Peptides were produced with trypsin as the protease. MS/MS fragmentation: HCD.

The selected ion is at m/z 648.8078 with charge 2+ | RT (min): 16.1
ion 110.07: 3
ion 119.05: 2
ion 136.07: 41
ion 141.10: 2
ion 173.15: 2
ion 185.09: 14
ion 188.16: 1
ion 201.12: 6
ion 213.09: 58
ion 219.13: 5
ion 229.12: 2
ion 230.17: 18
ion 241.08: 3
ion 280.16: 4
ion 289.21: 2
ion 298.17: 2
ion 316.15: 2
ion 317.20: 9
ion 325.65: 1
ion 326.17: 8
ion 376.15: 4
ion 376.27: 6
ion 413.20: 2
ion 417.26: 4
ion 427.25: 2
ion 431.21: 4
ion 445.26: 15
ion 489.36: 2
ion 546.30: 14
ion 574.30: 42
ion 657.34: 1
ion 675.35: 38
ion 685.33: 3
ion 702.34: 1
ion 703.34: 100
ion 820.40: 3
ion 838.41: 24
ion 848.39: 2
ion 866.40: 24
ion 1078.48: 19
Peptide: [TMT6plex]-SQEEYPDLS - 99%
Molecular formula: C53[13C]4H86N11[15N]O22 | Cleavages seen: 6 of 8 | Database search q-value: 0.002 | Specificity: one end was not made by the enzyme
Peak annotations:
- 136.07: imm. Y
- 185.09: internal PD-CO
- 201.12: y2-H2O
- 213.09: internal PD
- 219.13: y2
- 229.12: internal DL
- 230.17: intact tag
- 289.21: a1
- 316.15: y3-H2O
- 317.20: b1
- 326.17: internal PDL
- 376.15: internal YPD
- 413.20: y4-H2O
- 417.26: a2
- 427.25: b2-H2O
- 431.21: y4
- 445.26: b2
- 546.30: a3
- 574.30: b3
- 675.35: a4
- 685.33: b4-H2O
- 703.34: b4
- 838.41: a5
- 848.39: b5-H2O
- 866.40: b5
- 1078.48: b7